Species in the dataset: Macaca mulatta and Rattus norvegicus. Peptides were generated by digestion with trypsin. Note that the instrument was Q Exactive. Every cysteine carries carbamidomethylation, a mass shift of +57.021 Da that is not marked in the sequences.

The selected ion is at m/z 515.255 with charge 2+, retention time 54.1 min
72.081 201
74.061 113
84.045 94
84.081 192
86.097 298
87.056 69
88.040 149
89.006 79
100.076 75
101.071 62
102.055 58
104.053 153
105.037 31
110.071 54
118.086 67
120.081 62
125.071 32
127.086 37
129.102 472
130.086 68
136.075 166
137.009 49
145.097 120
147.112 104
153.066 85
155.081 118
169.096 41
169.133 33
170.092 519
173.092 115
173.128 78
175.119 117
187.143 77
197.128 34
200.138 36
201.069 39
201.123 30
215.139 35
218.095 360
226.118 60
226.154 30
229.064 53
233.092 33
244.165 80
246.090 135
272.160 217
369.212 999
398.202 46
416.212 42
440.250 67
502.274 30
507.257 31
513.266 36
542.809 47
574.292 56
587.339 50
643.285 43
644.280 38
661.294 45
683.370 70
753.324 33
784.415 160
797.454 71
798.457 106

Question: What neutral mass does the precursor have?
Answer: 1028.495 Da. Working: subtract the proton mass 1.00728 from the m/z, then multiply by 2.

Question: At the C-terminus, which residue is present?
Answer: Valine (V)

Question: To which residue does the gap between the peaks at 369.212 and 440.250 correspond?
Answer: A difference of 71.038 is observed; it matches alanine (A), residue mass 71.037.

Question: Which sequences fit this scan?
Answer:
- NMTDKAPPGV (prob. 99%)

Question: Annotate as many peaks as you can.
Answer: imm. V at 72.081; imm. T at 74.061; imm. K-NH3 at 84.081; a1 at 87.056; imm. D at 88.040; y1-H2O at 100.076; imm. M at 104.053; y1 at 118.086; a2 at 218.095; b2-NH3 at 229.064; b2 at 246.090; y3 at 272.160; y4 at 369.212; internal-TDKA at 416.212; y5 at 440.250; b6-H2O at 643.285; b6 at 661.294; y7 at 683.370; y8 at 784.415